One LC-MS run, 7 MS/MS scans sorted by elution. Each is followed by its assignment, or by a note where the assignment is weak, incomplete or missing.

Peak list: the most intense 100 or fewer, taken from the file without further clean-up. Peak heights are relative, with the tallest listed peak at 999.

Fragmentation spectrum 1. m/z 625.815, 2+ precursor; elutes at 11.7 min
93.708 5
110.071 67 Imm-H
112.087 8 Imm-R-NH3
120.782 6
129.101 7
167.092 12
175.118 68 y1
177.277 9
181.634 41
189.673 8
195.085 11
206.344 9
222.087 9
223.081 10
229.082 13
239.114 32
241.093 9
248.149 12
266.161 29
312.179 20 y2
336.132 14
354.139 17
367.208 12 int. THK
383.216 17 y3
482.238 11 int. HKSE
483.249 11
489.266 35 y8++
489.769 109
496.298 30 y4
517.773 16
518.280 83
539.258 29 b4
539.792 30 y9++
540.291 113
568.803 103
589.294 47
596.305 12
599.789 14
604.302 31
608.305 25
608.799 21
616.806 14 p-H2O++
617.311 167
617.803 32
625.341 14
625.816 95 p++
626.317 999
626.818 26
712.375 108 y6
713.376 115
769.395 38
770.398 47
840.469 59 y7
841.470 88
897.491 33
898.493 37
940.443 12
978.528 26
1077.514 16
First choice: D(cam)THKSEIAHR
Probability correct: 0.50
Other candidates: (cam)-DTHKSEIAHR (prob. 0.10); DTHK(cam)SEIAHR (prob. 0.10)

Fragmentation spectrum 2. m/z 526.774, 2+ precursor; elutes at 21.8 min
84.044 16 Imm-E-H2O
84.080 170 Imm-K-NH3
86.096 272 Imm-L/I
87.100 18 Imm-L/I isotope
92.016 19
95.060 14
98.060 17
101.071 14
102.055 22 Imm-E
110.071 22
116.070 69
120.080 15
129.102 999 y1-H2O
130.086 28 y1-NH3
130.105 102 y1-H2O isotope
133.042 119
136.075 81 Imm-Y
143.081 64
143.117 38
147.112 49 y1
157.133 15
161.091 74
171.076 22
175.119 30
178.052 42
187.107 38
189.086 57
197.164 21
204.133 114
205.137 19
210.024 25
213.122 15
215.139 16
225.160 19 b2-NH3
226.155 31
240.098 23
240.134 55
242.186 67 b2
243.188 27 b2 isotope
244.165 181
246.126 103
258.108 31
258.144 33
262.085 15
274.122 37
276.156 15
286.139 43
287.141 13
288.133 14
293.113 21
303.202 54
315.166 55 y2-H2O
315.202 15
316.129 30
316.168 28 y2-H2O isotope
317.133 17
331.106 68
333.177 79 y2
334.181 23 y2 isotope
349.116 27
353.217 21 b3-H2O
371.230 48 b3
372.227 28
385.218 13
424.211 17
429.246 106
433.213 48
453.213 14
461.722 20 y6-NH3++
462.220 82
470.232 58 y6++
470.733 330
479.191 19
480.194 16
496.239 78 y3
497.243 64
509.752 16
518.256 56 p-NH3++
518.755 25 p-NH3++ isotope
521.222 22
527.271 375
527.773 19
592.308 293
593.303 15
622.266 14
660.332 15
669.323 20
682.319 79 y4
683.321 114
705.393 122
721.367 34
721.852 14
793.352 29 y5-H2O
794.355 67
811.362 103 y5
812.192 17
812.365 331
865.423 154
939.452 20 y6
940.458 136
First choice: IKEWYE(cam)K
Probability correct: 0.75

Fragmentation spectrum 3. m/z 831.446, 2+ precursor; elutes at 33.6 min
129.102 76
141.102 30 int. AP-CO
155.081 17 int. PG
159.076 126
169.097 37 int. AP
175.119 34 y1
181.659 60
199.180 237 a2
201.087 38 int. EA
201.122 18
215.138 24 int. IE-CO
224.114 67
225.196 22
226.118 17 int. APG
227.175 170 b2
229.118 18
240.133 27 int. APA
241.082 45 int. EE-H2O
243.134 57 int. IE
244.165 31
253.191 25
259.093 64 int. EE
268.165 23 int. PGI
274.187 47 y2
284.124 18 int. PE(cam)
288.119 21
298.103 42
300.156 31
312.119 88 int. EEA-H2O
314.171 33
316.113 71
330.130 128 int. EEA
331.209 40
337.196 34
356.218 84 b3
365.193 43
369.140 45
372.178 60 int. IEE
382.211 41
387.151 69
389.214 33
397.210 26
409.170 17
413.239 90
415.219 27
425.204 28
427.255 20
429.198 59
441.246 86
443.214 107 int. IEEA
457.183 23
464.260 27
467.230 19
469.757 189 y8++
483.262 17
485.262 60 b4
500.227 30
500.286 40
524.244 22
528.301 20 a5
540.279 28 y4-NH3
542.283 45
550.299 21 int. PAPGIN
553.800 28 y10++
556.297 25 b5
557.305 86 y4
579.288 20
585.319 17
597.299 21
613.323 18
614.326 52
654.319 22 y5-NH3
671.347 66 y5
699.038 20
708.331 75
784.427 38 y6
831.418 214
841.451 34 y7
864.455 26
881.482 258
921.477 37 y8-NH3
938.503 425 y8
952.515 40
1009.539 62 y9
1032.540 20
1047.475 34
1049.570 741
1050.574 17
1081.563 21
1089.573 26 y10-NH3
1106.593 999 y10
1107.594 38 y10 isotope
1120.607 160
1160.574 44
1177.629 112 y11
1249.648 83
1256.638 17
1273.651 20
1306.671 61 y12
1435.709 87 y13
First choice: IIEEAPAPGINPE(cam)VR
Probability correct: 0.70

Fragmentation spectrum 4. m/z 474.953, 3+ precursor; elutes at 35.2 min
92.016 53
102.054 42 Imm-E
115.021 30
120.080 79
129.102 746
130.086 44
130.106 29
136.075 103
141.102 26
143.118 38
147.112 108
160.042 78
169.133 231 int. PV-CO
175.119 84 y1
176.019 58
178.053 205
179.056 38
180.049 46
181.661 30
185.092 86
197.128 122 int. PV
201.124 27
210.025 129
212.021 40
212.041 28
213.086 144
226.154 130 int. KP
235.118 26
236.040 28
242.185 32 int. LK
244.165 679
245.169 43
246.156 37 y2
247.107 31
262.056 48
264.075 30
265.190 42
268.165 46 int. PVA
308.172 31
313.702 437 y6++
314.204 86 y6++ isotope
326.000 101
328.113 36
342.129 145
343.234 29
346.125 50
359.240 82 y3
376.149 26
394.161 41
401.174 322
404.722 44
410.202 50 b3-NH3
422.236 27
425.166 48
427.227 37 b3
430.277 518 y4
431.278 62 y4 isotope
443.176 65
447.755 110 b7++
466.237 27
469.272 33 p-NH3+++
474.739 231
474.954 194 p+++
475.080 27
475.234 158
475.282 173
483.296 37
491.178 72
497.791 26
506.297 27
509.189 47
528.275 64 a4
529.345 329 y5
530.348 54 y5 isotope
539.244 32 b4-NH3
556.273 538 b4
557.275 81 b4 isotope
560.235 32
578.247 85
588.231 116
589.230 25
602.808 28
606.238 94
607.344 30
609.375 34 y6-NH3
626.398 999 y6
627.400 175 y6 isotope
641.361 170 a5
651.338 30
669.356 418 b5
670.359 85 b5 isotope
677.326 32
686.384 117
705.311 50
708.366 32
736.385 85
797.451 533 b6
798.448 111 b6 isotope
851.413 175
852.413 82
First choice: (fo)-LREELKPVALAR
Probability correct: 0.85
Monoisotopic mass: 1421.8354 Da
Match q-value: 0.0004
Organism: Mus musculus
Order not shown by the fragments: L1-E3

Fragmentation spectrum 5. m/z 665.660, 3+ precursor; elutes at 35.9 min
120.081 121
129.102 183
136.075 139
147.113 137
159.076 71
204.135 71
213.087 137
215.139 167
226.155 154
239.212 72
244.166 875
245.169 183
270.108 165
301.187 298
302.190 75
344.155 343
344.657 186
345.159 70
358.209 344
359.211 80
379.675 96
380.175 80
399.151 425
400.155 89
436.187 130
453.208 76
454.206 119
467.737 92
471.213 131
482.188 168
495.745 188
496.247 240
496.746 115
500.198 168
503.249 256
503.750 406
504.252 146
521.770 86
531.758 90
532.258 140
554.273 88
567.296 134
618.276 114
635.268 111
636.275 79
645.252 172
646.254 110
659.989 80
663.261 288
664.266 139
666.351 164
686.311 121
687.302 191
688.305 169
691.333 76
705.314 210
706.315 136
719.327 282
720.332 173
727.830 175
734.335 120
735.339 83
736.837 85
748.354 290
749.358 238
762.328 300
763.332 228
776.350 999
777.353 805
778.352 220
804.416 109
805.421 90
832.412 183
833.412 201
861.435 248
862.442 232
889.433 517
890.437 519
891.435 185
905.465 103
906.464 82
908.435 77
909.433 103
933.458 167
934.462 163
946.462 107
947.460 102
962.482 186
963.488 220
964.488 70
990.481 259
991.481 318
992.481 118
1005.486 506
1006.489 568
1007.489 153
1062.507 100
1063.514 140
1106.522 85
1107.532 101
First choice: no confident match

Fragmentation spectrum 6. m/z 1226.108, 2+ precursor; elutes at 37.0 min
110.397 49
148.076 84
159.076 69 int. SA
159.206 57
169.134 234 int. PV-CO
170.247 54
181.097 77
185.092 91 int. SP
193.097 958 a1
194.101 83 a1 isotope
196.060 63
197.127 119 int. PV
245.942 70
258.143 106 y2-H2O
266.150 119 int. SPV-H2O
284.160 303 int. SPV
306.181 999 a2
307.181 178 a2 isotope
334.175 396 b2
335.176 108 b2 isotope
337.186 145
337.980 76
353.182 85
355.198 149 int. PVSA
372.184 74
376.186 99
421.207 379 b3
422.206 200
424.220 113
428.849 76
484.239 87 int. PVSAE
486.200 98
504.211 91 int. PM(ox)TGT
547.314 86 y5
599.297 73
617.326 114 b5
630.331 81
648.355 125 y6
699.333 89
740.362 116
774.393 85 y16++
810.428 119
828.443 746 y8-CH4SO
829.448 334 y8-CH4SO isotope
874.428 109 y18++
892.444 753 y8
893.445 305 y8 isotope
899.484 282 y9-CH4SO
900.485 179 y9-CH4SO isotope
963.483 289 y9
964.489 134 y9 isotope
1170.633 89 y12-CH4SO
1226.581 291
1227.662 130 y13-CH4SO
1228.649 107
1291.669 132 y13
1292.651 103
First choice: (cam)-YLSPVSAEGAQGGTIAPM(ox)TGTIEK
Probability correct: 0.40

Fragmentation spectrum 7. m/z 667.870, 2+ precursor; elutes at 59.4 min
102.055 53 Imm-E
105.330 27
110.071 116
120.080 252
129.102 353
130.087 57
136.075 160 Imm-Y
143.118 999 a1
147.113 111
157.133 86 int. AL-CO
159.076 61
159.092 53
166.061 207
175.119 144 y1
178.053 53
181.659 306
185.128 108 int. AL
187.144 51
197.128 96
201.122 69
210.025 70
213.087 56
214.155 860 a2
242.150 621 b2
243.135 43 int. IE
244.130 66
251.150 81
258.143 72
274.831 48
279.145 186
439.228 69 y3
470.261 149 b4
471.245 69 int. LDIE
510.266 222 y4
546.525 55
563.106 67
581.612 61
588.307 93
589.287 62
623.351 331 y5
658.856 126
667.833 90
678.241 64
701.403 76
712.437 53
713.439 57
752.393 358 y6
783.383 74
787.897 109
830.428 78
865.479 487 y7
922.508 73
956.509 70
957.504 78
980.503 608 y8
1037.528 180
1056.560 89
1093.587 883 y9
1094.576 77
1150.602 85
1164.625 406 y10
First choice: (cam)-LALDIEIATYR
Probability correct: 0.70

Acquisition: Source organism: Mus musculus. Experimental condition: material: keratinocytes; genotype: Cre-inducible TurboID-MAP3K1 transgenic. The proteins had been digested by trypsin. Spectra were acquired by HCD fragmentation; the instrument was Orbitrap Eclipse.